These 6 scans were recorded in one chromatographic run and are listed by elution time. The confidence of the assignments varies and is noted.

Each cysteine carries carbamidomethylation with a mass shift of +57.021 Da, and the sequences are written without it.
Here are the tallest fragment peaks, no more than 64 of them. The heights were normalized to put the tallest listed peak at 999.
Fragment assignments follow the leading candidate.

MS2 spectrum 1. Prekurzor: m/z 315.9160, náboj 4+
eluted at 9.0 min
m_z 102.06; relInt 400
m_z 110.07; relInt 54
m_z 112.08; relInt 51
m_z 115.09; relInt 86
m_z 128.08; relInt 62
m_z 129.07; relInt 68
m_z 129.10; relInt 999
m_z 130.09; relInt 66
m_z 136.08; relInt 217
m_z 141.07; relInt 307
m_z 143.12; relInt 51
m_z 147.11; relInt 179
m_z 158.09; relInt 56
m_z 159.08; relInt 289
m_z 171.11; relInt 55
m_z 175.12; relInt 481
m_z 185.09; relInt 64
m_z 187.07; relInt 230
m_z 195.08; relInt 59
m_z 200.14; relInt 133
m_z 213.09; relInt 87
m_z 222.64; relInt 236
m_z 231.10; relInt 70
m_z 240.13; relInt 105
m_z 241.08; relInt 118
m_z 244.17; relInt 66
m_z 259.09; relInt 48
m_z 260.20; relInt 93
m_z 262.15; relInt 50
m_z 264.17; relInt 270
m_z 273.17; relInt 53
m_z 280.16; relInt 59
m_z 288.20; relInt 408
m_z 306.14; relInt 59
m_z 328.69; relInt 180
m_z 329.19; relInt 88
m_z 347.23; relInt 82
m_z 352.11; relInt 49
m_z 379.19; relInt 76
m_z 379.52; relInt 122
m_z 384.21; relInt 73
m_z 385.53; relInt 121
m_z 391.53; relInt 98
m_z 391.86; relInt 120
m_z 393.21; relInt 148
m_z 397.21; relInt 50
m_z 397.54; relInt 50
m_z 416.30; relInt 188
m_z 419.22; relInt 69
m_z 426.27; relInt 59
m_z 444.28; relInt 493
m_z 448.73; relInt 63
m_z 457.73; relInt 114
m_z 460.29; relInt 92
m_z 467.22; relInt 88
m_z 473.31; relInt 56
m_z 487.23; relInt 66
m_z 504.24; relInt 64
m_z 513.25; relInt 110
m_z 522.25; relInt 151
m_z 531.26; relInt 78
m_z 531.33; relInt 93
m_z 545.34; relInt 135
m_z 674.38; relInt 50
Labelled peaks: y1 +R (175.12), y2 +I (288.20), y3 +K (416.30), y4 +E (545.34), y4(2+) (273.17), y5 +E (674.38), y8(2+) +EEE (531.26), y9(3+) +K (397.21), b2 +AK (200.14), b8(2+) (487.23), y1-17 (158.09), y4-18(2+) (264.17), y5-18(2+) (328.69), y6-18(2+) (393.21), y7-18(2+) (457.73), y8-18(2+) (522.25), immonium E (102.06), y9(3+) 13C (397.54)
Ranked matches:
- AKEEEEEKIR, probability 50%
- AKEEEEEKLR, probability 50%
These differ only by I and L, which have the same mass.

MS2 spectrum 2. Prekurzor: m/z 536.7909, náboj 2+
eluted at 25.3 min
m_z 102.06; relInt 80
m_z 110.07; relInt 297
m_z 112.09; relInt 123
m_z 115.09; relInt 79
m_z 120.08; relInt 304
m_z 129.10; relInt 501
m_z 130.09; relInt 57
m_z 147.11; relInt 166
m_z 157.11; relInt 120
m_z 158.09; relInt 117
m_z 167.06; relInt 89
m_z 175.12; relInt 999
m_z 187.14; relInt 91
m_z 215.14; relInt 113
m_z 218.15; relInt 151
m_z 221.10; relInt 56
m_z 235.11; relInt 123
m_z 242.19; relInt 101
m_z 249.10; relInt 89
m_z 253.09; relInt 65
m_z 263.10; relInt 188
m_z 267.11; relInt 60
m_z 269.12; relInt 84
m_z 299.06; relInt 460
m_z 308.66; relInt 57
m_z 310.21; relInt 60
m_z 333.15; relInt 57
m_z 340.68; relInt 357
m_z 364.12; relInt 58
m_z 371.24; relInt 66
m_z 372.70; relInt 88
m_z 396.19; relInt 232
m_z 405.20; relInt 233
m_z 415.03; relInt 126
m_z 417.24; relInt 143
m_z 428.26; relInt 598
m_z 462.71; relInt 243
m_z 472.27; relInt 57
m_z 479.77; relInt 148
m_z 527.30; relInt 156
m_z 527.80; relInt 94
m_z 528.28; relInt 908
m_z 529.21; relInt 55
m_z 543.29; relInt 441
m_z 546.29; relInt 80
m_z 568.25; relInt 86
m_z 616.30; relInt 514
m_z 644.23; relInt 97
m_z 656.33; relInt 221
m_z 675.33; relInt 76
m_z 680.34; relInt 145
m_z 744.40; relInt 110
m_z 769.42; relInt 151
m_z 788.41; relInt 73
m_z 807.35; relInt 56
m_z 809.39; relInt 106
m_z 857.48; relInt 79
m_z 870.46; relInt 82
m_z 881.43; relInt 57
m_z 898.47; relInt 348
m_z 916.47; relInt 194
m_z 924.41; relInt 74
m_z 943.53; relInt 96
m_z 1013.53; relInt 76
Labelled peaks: y1 +R (175.12), y3 +LE (417.24), y4 +E (546.29), y5 +E (675.33), y6 +I (788.41), y7 +Q (916.47), b5 (656.33), b6 +L (769.42), b7 +E (898.47), y1-18 (157.11), y1-17 (158.09), b7-17 (881.43), a7 (870.46), p-17(2+) (528.28), immonium E (102.06), immonium R-17 (112.09)
Ranked matches:
- RQIEELER, probability 99%
Monoisotopic mass: 1071.5673 Da
Explained intensity: 33%
Stretches of unproven order: none
Another precursor seems to contribute: FDEHDGPVR, 2+, precursor 536.25. Ions: b2 (263.10), y3 (371.24), y4 (428.26), y5 (543.29), b5 (644.23), y6 (680.34), y7 (809.39), y8 (924.41)

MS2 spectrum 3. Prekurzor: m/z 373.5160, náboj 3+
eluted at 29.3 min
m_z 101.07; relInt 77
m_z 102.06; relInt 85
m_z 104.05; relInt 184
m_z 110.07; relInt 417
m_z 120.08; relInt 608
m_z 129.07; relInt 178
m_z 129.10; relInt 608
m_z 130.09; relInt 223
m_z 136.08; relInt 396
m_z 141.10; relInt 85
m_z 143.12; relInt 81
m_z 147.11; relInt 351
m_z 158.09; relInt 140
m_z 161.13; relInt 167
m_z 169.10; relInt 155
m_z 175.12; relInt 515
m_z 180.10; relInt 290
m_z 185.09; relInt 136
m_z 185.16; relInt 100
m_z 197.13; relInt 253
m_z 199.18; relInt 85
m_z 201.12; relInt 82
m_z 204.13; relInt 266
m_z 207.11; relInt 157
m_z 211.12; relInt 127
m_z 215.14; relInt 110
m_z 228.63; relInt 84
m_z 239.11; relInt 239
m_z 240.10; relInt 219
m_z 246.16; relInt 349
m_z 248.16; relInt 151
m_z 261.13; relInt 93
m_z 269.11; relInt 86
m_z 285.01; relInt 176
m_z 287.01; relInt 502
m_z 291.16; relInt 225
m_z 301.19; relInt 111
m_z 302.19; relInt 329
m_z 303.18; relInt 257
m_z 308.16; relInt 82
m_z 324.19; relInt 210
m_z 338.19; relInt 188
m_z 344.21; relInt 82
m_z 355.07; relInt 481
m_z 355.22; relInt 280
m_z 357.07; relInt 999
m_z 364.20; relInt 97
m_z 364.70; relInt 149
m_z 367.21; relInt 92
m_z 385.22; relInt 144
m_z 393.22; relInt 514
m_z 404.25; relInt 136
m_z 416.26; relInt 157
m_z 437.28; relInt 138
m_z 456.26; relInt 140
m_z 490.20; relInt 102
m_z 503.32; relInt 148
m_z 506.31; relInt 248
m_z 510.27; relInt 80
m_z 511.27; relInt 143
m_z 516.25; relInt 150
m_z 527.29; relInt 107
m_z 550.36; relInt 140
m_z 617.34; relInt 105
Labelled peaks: y1 +K (147.11), y2 +T (248.16), y3 +H (385.22), y4 +M (516.25), b2 +LM(ox) (261.13), b4 +ND (490.20), y1-18 (129.10), y1-17 (130.09), y3-18 (367.21), b2-64 (197.13), immonium M (104.05), immonium H (110.07)
Ranked matches:
- LM(ox)NDLMHTK, probability 90%
Monoisotopic mass: 1117.5260 Da
Explained intensity: 20%
Stretches of unproven order: L1-M2, N3-D4

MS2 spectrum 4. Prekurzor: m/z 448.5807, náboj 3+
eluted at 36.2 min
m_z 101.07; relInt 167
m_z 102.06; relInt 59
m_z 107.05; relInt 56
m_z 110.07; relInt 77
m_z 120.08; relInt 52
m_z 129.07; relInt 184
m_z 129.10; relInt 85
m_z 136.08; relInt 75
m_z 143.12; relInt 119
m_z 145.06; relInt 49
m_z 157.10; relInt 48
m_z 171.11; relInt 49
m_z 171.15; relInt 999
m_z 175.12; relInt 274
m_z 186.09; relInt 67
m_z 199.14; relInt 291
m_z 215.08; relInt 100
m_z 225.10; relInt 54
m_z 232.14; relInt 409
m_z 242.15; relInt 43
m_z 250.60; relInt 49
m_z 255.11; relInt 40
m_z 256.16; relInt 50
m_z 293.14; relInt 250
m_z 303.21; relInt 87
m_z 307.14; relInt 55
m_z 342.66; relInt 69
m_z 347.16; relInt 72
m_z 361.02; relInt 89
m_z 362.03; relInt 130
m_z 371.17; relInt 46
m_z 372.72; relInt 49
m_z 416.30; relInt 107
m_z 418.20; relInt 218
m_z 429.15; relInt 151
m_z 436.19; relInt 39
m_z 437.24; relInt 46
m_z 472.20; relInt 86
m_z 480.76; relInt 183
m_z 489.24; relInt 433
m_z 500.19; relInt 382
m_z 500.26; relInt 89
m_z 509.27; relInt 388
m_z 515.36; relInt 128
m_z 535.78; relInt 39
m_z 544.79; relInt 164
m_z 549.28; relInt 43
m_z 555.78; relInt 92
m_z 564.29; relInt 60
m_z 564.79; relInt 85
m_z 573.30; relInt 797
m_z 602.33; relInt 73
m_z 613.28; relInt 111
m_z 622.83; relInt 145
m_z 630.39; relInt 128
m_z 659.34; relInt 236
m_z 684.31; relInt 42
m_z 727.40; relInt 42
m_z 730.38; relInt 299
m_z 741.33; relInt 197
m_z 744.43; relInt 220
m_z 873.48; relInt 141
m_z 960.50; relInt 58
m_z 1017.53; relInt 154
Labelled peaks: y1 +R (175.12), y2 +K (303.21), y3 +L (416.30), y4 +V (515.36), y5 +D (630.39), y6 +N (744.43), y6(2+) (372.72), y7 +E (873.48), y7(2+) (437.24), y8 +S (960.50), y8(2+) (480.76), y9 +G (1017.53), y9(2+) (509.27), y10(2+) +A (544.79), y11(2+) +G (573.30), y12(2+) +V (622.83), b2 +VV (199.14), b3 +G (256.16), y6-17 (727.40), y9-18(2+) (500.26), y10-18(2+) (535.78), y11-18(2+) (564.29), y11-17(2+) (564.79), a2 (171.15), internal-GA-28 (101.07), internal-GA (129.07), internal-VG-28 (129.10), internal-GS (145.06), internal-VG (157.10), internal-GAG (186.09), immonium E (102.06)
Ranked matches:
- VVGAGSENDVLKR, probability 99%
Monoisotopic mass: 1342.7205 Da
Explained intensity: 56%
Stretches of unproven order: none

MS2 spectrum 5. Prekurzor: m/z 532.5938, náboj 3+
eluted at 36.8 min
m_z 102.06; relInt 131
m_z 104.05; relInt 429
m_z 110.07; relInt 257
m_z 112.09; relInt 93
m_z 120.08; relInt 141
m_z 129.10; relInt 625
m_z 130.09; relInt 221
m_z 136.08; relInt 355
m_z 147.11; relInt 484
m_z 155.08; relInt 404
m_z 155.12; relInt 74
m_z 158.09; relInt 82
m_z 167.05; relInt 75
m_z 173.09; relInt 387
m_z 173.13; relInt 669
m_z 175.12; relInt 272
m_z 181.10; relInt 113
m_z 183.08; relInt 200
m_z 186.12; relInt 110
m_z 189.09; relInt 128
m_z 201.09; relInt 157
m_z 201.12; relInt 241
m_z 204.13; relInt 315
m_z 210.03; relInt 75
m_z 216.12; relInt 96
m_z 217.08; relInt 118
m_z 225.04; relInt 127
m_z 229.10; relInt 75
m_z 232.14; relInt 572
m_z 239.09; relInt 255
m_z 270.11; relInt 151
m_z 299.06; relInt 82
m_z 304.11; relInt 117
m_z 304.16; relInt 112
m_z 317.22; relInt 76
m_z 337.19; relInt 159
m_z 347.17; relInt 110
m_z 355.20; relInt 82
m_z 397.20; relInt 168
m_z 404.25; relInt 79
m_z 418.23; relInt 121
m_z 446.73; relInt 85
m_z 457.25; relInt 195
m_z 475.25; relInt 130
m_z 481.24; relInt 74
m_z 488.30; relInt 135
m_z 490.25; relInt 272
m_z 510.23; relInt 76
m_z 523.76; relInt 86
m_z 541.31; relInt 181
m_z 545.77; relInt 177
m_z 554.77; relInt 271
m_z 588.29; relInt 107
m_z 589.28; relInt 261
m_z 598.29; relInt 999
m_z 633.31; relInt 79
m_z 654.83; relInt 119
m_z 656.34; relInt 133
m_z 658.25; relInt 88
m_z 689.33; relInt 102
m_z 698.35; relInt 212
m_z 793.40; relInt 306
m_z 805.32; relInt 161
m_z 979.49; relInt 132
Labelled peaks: y1 +K (147.11), y2 +G (204.13), y3 +L (317.22), y4 +S (404.25), y5 +H (541.31), y6 +D (656.34), y7 +H (793.40), y7(2+) (397.20), y8(2+) +V (446.73), y9 +S (979.49), y9(2+) (490.25), y10(2+) +E (554.77), y11(2+) +S (598.29), y12(2+) +L (654.83), y13(2+) +S (698.35), b2 +EA (201.09), y1-18 (129.10), y1-17 (130.09), y2-18 (186.12), y9-18(2+) (481.24), y10-18(2+) (545.77), y11-18(2+) (589.28), y13-18(2+) (689.33), b2-18 (183.08), b3-18 (270.11), a1 (102.06), a2 (173.09), internal-SL-28 (173.13), internal-SE-28 (189.09), internal-SL (201.12), internal-SE (217.08), internal-SES (304.11), immonium H (110.07)
Ranked matches:
- EASLSESVHDHSLGK, probability 99%
Monoisotopic mass: 1594.7587 Da
Explained intensity: 62%
Stretches of unproven order: E1-A2

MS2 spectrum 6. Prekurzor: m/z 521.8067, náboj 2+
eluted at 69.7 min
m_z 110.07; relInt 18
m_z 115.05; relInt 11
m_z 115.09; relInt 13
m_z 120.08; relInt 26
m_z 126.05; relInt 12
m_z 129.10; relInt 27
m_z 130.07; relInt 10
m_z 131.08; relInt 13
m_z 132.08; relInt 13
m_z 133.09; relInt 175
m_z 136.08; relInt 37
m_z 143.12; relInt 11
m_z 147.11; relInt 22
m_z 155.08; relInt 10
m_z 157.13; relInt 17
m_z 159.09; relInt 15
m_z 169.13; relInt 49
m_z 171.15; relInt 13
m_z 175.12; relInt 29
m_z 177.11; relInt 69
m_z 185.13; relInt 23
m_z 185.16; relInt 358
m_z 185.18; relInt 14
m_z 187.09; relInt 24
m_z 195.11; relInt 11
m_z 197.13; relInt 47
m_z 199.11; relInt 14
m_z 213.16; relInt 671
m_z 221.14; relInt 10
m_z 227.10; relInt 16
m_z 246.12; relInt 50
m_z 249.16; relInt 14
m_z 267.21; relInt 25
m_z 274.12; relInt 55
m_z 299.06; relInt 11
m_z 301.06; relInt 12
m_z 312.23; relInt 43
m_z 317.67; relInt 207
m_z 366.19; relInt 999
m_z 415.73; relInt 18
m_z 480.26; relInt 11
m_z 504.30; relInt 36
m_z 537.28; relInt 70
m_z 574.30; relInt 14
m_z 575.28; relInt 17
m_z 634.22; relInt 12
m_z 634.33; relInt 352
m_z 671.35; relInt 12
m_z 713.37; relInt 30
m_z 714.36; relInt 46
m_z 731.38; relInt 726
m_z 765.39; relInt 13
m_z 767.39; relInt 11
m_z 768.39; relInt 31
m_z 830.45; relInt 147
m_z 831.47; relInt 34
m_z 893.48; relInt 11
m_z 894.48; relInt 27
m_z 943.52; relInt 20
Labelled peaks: y1 +R (175.12), y4 +FGT (480.26), y5 +G (537.28), y6 +P (634.33), y6(2+) (317.67), y7 +P (731.38), y7(2+) (366.19), y8 +V (830.45), y8(2+) (415.73), b2 +VL (213.16), b3 +V (312.23), y7-18 (713.37), y7-17 (714.36), a2 (185.16), internal-PG (155.08), internal-VP-28 (169.13), internal-PP (195.11), internal-VP (197.13), immonium F (120.08)
Ranked matches:
- VLVPPGFGTR, probability 99%
Monoisotopic mass: 1041.5971 Da
Explained intensity: 80%
Stretches of unproven order: V1-L2, F7-T9

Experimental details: This one is from Marchantia polymorpha. Sample details: run type: fraction series; material: thallus with rhizoids; pooled conditions: Tak-1, Tak-2, Mpfer-1, Mpmri-1; extract: strong cation exchange fractionation; fraction: SCX fraction 8. Protease used: trypsin. Precursors were fragmented using HCD; instrument: Q Exactive Plus.